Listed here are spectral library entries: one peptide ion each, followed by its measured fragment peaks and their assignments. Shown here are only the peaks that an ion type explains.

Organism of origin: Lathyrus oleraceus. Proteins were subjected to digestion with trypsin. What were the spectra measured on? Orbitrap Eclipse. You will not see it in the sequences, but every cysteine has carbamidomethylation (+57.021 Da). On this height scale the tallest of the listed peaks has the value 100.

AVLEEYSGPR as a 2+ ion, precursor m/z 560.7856
84.044: 2.9 = imm. E-H2O; 86.096: 14.4 = imm. L/I;
136.076: 8.3 = imm. Y; 143.118: 64.2 = a2+;
171.113: 24.7 = b2+; 175.119: 5.9 = y1+;
215.139: 19.1 = int LE-CO; 243.134: 21.2 = int LE;
255.145: 3.4 = y2-NH3+; 272.172: 5.0 = y2+;
284.197: 8.5 = b3+; 312.166: 4.8 = y3-NH3+;
329.194: 11.7 = y3+; 372.177: 6.1 = int LEE;
399.202: 2.6 = y4-NH3+; 413.240: 4.0 = b4+;
416.225: 18.5 = y4+; 551.781: 3.0 = precursor-H2O++;
579.289: 39.2 = y5+; 690.322: 5.1 = y6-H2O+;
708.332: 78.3 = y6+; 819.363: 9.9 = y7-H2O+;
837.373: 91.9 = y7+; 932.447: 3.1 = y8-H2O+;
950.457: 100.0 = y8+
Assignment confidence: very strong, 99%

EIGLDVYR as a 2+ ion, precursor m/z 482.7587
84.044: 11.0 = imm. E-H2O; 86.096: 64.1 = imm. L/I;
102.055: 4.7 = a1+; 136.075: 13.5 = imm. Y;
143.118: 24.4 = int IG-CO; 158.092: 3.4 = y1-NH3+;
171.113: 6.2 = int IG; 175.119: 21.3 = y1+;
215.139: 64.8 = a2+; 225.123: 12.4 = b2-H2O+;
243.134: 3.6 = b2+; 286.140: 13.6 = int GLD;
321.156: 11.6 = y2-NH3+; 338.183: 17.7 = y2+;
437.251: 35.1 = y3+; 535.251: 4.2 = y4-NH3+;
552.278: 81.9 = y4+; 665.362: 8.5 = y5+;
722.382: 100.0 = y6+
Assignment confidence: very strong, 99%

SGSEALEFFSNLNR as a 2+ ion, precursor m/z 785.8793
120.080: 8.7 = imm. F; 145.060: 3.8 = b2+;
175.119: 8.9 = y1+; 199.071: 6.3 = int SE-H2O;
214.082: 10.7 = b3-H2O+; 217.082: 8.4 = int SE;
232.093: 6.9 = b3+; 270.108: 8.3 = int SEA-H2O;
288.119: 11.4 = int SEA; 289.161: 7.1 = y2+;
343.125: 16.2 = b4-H2O+; 361.135: 5.6 = b4+;
402.247: 5.8 = y3+; 414.162: 25.4 = b5-H2O+;
432.173: 13.6 = b5+; 499.258: 4.0 = y4-NH3+;
516.290: 10.4 = y4+; 517.261: 4.7 = a6+;
527.247: 10.9 = b6-H2O+; 545.259: 6.7 = b6+;
603.321: 31.6 = y5+; 656.294: 5.7 = b7-H2O+;
674.300: 4.8 = b7+; 733.360: 4.1 = y6-NH3+;
750.390: 51.2 = y6+; 880.432: 5.4 = y7-NH3+;
897.458: 90.7 = y7+; 1008.491: 8.8 = y8-H2O+;
1009.478: 4.3 = y8-NH3+; 1026.500: 100.0 = y8+;
1122.551: 5.7 = y9-NH3+; 1139.584: 68.0 = y9+;
1210.622: 37.2 = y10+
Assignment confidence: very strong, 99%

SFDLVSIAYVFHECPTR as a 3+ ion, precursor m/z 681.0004
120.081: 16.4 = imm. F; 136.075: 8.5 = imm. Y;
173.128: 15.0 = int SI-CO; 175.119: 7.1 = y1+;
201.123: 22.9 = int SI; 207.113: 100.0 = a2+;
229.118: 8.0 = int DL; 235.108: 22.4 = b2+;
263.103: 6.9 = int FD; 272.161: 13.6 = int SIA;
350.135: 72.5 = b3+; 373.220: 7.0 = y3+;
400.180: 8.4 = y6++; 435.224: 13.0 = a4+;
463.219: 10.6 = b4+; 473.714: 6.8 = y7++;
523.249: 5.3 = y8++; 533.251: 17.8 = y4+;
604.780: 11.4 = y9++; 640.299: 19.3 = y10++;
662.294: 20.4 = y5+; 696.841: 8.4 = y11++;
740.357: 30.4 = y12++; 789.891: 17.8 = y13++;
799.352: 32.0 = y6+; 846.433: 5.8 = y14++;
903.944: 7.4 = y15++; 904.447: 9.6 = y15++ isotope;
946.419: 52.2 = y7+; 1045.487: 31.4 = y8+;
1208.550: 24.6 = y9+; 1279.586: 28.4 = y10+;
1479.699: 9.2 = y12+
Assignment confidence: very strong, 99%